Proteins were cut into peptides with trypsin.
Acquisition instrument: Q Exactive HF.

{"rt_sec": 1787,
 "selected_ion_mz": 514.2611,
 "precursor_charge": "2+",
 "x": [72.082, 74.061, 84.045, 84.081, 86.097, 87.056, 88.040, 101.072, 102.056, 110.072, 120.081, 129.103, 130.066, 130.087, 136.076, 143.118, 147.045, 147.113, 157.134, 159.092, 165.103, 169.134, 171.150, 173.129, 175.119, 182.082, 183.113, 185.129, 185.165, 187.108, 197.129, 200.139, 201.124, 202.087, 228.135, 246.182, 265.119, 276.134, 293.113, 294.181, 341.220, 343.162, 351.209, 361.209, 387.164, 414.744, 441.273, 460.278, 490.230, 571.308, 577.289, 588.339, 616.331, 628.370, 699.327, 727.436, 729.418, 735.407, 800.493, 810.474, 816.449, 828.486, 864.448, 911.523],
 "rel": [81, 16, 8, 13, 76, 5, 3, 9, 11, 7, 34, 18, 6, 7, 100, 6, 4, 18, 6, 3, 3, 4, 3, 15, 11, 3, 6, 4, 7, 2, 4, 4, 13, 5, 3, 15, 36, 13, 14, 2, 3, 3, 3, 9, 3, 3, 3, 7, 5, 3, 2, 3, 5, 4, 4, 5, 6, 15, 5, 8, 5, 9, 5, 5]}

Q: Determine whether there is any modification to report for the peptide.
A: No, none to report.

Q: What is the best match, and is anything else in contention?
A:
1. YEFQVDVK (99%)

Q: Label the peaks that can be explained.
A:
mz,ion
147.113,y1
246.182,y2
361.209,y3
460.278,y4
588.339,y5
735.407,y6
864.448,y7
293.113,b2
129.103,y1-H2O
130.087,y1-NH3
571.308,y5-NH3
265.119,a2
200.139,int QV-CO
228.135,int QV
276.134,int FQ
343.162,int QVD
490.230,int FQVD
72.082,imm V
84.045,imm E-H2O
84.081,imm K-NH3
88.040,imm D
101.072,imm Q
102.056,imm E
120.081,imm F
136.076,imm Y

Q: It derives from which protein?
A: Apolipophorins (Q9U943, Locusta migratoria), residues 1363 to 1370.

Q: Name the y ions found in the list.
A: y1, y2, y3, y4, y5, y6 and y7.